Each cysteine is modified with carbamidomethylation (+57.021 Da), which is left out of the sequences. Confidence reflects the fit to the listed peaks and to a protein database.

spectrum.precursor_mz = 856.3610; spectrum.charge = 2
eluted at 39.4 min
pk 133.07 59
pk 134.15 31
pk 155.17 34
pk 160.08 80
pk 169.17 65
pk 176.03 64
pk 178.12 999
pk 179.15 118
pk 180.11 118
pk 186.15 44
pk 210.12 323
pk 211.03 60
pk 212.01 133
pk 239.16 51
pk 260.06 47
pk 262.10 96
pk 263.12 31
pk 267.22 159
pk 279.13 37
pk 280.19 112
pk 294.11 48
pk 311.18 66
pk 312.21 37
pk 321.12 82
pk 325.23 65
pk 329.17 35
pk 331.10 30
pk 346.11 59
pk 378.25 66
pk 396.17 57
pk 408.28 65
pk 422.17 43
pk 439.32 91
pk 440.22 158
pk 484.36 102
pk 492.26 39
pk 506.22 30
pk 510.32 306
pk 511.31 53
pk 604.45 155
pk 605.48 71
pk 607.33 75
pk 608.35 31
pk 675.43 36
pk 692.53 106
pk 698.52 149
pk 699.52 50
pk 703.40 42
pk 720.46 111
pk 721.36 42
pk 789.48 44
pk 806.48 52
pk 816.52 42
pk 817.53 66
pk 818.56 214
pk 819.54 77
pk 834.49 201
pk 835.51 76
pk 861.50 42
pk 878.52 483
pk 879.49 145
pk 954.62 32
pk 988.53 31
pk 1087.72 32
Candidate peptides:
1. HEENPINPGVGQCCT (confidence 99%)
Molecular formula: C68H106N22O26S2 | Calculated monoisotopic mass: 1710.7090 Da | Precursor error: -0.9 ppm | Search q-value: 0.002 | Neutral mass: 1710.707 Da | Specificity: one end was not made by the enzyme | Order not fixed by the main ion series: H1-E2, P5-I6, P8-G9, V10-Q12, C14-T15
Peak annotations:
pk 133.07 59 ?
pk 134.15 31 ?
pk 155.17 34 ?
pk 160.08 80 ?
pk 169.17 65 ?
pk 176.03 64 ?
pk 178.12 999 ?
pk 179.15 118 ?
pk 180.11 118 ?
pk 186.15 44 ?
pk 210.12 323 ?
pk 211.03 60 ?
pk 212.01 133 ?
pk 239.16 51 a2
pk 260.06 47 ?
pk 262.10 96 y2-18
pk 263.12 31 ?
pk 267.22 159 b2
pk 279.13 37 ?
pk 280.19 112 y2
pk 294.11 48 ?
pk 311.18 66 ?
pk 312.21 37 ?
pk 321.12 82 ?
pk 325.23 65 ?
pk 329.17 35 ?
pk 331.10 30 ?
pk 346.11 59 ?
pk 378.25 66 b3-18
pk 396.17 57 b3
pk 408.28 65 ?
pk 422.17 43 y3-18
pk 439.32 91 ?
pk 440.22 158 y3
pk 484.36 102 ?
pk 492.26 39 b4-18
pk 506.22 30 ?
pk 510.32 306 b4
pk 511.31 53 b4 M+1
pk 604.45 155 ?
pk 605.48 71 ?
pk 607.33 75 ?
pk 608.35 31 ?
pk 675.43 36 ?
pk 692.53 106 a6
pk 698.52 149 ?
pk 699.52 50 ?
pk 703.40 42 b6-17
pk 720.46 111 b6
pk 721.36 42 b6 M+1
pk 789.48 44 ?
pk 806.48 52 a7
pk 816.52 42 b7-18
pk 817.53 66 b7-17
pk 818.56 214 ?
pk 819.54 77 ?
pk 834.49 201 b7
pk 835.51 76 b7 M+1
pk 861.50 42 y8-17
pk 878.52 483 y8
pk 879.49 145 y8 M+1
pk 954.62 32 ?
pk 988.53 31 b9
pk 1087.72 32 ?

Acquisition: Protease used: trypsin. Frag. method: HCD. Fragment m/z values are accurate only to about 0.5.